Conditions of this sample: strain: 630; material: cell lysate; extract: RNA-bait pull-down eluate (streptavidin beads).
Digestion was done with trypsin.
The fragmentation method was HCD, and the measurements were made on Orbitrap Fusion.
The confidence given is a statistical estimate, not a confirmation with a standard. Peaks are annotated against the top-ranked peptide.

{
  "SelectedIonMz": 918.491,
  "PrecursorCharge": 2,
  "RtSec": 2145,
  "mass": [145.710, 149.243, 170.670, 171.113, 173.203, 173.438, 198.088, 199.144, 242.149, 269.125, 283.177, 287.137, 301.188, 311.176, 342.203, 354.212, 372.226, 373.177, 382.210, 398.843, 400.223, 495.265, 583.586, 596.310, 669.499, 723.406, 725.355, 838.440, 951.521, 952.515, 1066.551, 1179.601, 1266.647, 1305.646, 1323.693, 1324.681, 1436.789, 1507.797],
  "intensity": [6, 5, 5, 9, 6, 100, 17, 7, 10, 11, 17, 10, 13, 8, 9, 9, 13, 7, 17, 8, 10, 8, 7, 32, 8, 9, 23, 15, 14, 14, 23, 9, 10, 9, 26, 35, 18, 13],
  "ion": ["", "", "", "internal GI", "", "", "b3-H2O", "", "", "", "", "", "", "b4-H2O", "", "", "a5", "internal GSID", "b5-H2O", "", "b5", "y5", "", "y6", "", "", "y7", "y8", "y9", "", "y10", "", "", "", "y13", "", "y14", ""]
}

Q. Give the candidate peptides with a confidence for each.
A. GTGIALGSIDLLETGGSFK - 0.99

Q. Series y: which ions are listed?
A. y5, y6, y7, y8, y9, y10, y13 and y14.

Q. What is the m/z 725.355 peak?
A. The peak at m/z 725.355 is assigned to y7, which represents the last 7 residues (ETGGSFK), charge 1+.